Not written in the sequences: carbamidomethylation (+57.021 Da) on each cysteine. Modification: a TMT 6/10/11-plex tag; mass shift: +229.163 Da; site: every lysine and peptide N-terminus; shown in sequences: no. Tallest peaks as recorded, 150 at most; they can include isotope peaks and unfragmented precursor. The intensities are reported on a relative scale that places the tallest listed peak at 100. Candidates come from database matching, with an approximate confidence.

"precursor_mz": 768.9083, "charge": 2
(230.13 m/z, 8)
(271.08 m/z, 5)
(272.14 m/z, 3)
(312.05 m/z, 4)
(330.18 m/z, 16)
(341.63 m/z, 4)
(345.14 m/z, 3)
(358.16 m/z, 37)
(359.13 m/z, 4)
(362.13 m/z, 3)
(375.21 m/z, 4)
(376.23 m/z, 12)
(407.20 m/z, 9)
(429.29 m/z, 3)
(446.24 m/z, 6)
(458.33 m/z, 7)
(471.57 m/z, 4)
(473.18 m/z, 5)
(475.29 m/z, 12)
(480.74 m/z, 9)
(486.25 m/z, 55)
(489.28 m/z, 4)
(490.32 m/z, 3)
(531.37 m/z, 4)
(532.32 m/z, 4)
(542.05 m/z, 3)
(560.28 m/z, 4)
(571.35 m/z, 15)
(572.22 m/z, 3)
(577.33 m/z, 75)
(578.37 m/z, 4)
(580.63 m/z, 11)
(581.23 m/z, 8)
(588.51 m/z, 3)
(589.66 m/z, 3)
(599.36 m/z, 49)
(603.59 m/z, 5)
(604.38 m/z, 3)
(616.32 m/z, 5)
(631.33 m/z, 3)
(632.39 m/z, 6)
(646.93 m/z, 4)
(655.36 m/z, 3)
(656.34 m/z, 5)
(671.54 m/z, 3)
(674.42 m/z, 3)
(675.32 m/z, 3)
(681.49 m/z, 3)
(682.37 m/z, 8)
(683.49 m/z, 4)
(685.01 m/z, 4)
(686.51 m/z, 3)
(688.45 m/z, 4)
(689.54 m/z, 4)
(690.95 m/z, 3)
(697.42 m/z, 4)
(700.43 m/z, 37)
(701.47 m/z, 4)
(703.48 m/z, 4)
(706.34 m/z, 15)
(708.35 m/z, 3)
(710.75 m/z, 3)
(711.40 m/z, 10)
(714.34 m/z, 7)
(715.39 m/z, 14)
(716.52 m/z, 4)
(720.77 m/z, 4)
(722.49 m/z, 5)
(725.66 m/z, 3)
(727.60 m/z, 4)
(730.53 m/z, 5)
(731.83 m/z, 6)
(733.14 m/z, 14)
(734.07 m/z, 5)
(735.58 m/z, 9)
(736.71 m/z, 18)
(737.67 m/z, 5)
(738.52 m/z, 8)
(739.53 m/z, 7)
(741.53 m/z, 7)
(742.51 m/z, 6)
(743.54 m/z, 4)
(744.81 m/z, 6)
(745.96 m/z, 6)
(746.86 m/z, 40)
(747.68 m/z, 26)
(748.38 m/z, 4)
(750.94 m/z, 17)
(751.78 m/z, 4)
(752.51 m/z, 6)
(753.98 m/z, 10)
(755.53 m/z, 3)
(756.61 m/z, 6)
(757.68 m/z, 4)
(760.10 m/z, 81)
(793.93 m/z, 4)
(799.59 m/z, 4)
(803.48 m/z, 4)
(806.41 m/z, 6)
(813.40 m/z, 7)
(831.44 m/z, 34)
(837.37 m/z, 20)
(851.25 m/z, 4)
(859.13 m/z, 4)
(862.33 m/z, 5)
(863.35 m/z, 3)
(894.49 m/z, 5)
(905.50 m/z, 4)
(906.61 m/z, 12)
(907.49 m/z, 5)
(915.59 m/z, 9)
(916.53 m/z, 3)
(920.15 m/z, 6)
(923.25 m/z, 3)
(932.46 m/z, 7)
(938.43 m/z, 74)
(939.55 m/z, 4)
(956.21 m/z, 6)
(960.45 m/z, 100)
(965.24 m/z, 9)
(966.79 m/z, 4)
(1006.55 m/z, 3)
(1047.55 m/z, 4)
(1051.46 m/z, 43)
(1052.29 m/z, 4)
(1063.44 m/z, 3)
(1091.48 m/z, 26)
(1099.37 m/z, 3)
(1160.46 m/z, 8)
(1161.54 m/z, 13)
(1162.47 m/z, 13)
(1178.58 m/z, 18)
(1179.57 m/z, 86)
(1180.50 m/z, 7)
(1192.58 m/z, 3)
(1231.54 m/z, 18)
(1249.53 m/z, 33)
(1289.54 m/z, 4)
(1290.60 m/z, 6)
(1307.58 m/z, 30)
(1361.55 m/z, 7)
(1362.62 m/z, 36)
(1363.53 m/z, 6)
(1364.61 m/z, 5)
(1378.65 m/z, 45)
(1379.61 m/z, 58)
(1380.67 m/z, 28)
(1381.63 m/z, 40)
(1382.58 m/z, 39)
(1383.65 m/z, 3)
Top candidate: QQITMEMSALR (0.99)
Chemical formula: C61[13C]4H114N17[15N]O20S2
Calculated monoisotopic mass: 1535.8003 Da
Precursor mass error: +1.2 ppm
Bonds covered: 10 of 10
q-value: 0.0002
Neutral mass: 1535.802 Da
Order not fixed by the main ion series: none
Peak identities: 960.45 (b6) | 1179.57 (y10) | 760.10 (precursor-H2O^2+) | 577.33 (y5) | 938.43 (y8) | 486.25 (b2) | 599.36 (b3) | 1051.46 (y9) | 358.16 (b1) | 700.43 (b4) | 1362.62 (b10) | 831.44 (b5) | 1249.53 (b9) | 1091.48 (b7) | 837.37 (y7) | 1231.54 (b9-H2O) | 1178.58 (b8) | 330.18 (a1) | 571.35 (a3) | 706.34 (y6) | 1162.47 (y10-NH3) | 1161.54 (b8-NH3 or y10-H2O) | 682.37 (b4-H2O) | 1180.50 (y10 M+1) | 813.40 (b5-H2O) | 458.33 (a2) | 1363.53 (b10 M+1) | 446.24 (y4) | 578.37 (y5 M+1) | 560.28 (y5-NH3) | 701.47 (b4 M+1) | 939.55 (y8 M+1) | 1052.29 (y9 M+1)

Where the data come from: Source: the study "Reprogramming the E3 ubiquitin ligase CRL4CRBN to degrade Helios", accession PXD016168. The analysed material came from Homo sapiens. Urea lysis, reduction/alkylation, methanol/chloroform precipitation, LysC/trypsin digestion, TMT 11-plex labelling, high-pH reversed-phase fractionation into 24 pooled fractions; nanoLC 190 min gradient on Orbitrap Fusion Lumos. Sample details: run type: fraction series; strain: Jurkat; material: cells; health: T-cell acute lymphoblastic leukemia cell line; time: 4 hours; tmt channels: vehicle (DMSO) x3, ALV1 1 µM, ALV2 1 µM; fraction: 1. Enzymatic digestion was performed using trypsin. MS instrument: Orbitrap Fusion Lumos | fragmentation: CID. Low-resolution MS/MS; allow 0.5 m/z on fragment masses.